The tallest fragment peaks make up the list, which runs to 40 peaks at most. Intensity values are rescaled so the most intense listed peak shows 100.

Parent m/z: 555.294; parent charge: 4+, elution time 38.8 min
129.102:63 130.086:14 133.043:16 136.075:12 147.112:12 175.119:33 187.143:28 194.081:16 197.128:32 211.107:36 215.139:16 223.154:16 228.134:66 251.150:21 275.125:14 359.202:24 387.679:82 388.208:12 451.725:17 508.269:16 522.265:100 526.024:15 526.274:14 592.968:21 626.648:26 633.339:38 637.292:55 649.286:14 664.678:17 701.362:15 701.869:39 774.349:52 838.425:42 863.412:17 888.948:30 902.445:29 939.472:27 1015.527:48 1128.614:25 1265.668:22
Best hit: VQLTTC(cam)IHHIIKHDYPSR
Match confidence: 0.99
Other possibilities: none in contention
PTMs: carbamidomethylation on C6 | Matched intensity: 84% | Source protein: Importin-7 (IPO7, O95373) | Measured neutral mass: 2217.147 Da
Assignments: 133.043 (Imm-C(cam)), 136.075 (Imm-Y), 175.119 (y1), 187.143 (internal-LT-CO), 197.128 (internal-LT-H2O), 211.107 (b2-NH3), 215.139 (internal-LT), 223.154 (internal-IH-CO), 228.134 (b2), 251.150 (internal-IH), 275.125 (internal-HH), 359.202 (y3), 387.679 (y6(2+)), 388.208 (internal-IHH), 451.725 (y7(2+)), 508.269 (y8(2+)), 522.265 (y4), 592.968 (y14(3+)), 626.648 (y15(3+)), 633.339 (y10(2+)), 637.292 (y5), 701.869 (y11(2+)), 774.349 (y6), 838.425 (y13(2+)), 888.948 (y14(2+)), 902.445 (y7), 939.472 (y15(2+)), 1015.527 (y8), 1128.614 (y9), 1265.668 (y10)

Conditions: Material from Homo sapiens was analysed. Experimental condition: clinical group: histologically normal; time: fetal; material: liver; extract: basic reversed-phase peptide fractionation; method: basic reversed-phase fractionation, LTQ Orbitrap Elite; fraction: 02. Protein cleavage by trypsin. How were the ions fragmented? By HCD.